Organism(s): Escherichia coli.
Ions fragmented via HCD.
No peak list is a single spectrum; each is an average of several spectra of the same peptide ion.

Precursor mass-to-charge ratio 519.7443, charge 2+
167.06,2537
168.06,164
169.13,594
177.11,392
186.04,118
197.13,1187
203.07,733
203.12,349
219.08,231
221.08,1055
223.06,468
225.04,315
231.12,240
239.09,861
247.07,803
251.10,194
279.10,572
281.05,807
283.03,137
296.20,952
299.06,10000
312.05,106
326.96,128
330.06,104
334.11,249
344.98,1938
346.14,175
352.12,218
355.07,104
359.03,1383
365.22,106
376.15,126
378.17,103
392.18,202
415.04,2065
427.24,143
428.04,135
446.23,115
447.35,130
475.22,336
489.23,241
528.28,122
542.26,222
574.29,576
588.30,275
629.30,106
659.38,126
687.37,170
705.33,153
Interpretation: YDIPVVMDS
Certainty: strong
Alternative assignments: none
Explained intensity: 13%
Protein match: Tryptophanase (tnaA, P0A853)
Residues: 220-228
Order not fixed by the main ion series: Y1-D2, D8-S9
Fragment assignments:
y2-H2O	203.07
y2	221.08
a2	251.10
b2	279.10
y3-H2O	334.11
y3	352.12
b3	392.18
b4	489.23
b5	588.30
y6-H2O	629.30
a6	659.38
b6	687.37